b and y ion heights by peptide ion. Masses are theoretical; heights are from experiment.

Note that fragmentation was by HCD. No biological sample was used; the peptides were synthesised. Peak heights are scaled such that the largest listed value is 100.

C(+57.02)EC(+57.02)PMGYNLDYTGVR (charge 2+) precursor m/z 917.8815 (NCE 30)
175.119=12 "y1"|290.081=57 "b2"|331.209=15 "y3"|432.257=9 "y4"|450.111=71 "b3"|547.164=4 "b4"|595.320=30 "y5"|678.204=4 "b5"|693.330=22 "y12^2"|710.347=20 "y6"
773.345=34 "y13^2"|823.431=15 "y7"|937.474=35 "y8"|1100.537=21 "y9"|1157.559=54 "y10"|1288.599=10 "y11"|1385.652=100 "y12"|1545.682=14 "y13"

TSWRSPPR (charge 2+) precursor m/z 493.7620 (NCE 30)
175.119=60 "y1"|189.087=32 "b2"|272.172=12 "y2"|306.682=4 "y5^2"|358.180=5 "b6^2"|369.224=64 "y3"|399.722=23 "y6^2"|406.706=4 "b7^2"|443.238=18 "y7^2"|456.257=100 "y4"
531.267=36 "b4"|618.299=41 "b5"|715.352=4 "b6"|812.405=22 "b7"

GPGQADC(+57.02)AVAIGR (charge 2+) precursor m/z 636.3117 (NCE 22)
155.081=20 "b2"|175.119=7 "y1"|212.103=11 "b3"|232.140=100 "y2"|340.162=63 "b4"|345.224=31 "y3"|411.199=29 "b5"|416.262=78 "y4"|515.330=18 "y5"|526.226=24 "b6"
530.764=11 "y10^2"|559.275=15 "y11^2"|586.367=16 "y6"|607.801=33 "y12^2"|686.256=4 "b7"|746.398=30 "y7"|757.293=8 "b8"|856.362=30 "b9"|861.425=60 "y8"|927.399=13 "b10"
932.462=67 "y9"|1040.483=37 "b11"|1060.520=8 "y10"|1117.542=18 "y11"

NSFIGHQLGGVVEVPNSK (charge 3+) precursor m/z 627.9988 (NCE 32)
147.113=1 "y1"|202.082=15 "b2"|223.124=2 "y4^2"|234.145=7 "y2"|272.658=1 "y5^2"|328.661=1 "b6^2"|337.179=1 "y6^2"|348.188=5 "y3"|349.151=14 "b3"|386.714=3 "y7^2"
392.690=1 "b7^2"|445.241=100 "y4"|449.233=1 "b8^2"|462.235=1 "b4"|477.743=1 "b9^2"|506.254=3 "b10^2"|519.256=1 "b5"|544.309=29 "y5"|555.788=2 "b11^2"|605.322=1 "b12^2"
613.841=1 "y12^2"|656.315=5 "b6"|673.352=33 "y6"|682.370=3 "y13^2"|710.881=5 "y14^2"|767.423=3 "y15^2"|772.420=29 "y7"|784.374=6 "b7"|840.957=6 "y16^2"|871.488=2 "y8"
884.473=2 "y17^2"|897.458=6 "b8"|928.510=4 "y9"|954.479=2 "b9"|985.531=10 "y10"|1011.501=16 "b10"|1098.615=5 "y11"|1110.569=10 "b11"|1209.637=2 "b12"|1226.674=2 "y12"
1338.680=1 "b13"|1420.754=1 "y14"